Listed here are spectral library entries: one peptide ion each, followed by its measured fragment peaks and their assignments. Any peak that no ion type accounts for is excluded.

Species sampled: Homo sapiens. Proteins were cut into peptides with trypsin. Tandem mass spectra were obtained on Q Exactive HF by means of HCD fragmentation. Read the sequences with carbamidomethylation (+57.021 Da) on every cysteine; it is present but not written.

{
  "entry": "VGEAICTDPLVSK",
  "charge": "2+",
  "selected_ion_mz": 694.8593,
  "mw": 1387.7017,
  "mass_to_charge": [102.055, 129.102, 130.086, 147.113, 157.096, 216.134, 234.145, 258.108, 286.138, 329.183, 357.176, 371.194, 425.239, 442.266, 470.261, 543.348, 640.365, 658.376, 759.418, 919.453, 1032.535, 1103.566],
  "relInt": [19, 40, 11, 22, 31, 11, 49, 44, 41, 9, 49, 15, 19, 20, 10, 67, 9, 76, 28, 100, 45, 22],
  "assignment": ["immonium E", "a2", "y1-17", "y1", "b2", "y2-18", "y2", "int. GEA", "b3", "a4", "b4", "int. GEAI", "int. DPLV", "a5", "b5", "y5", "y6-18", "y6", "y7", "y8", "y9", "y10"]
}
Match probability: 99%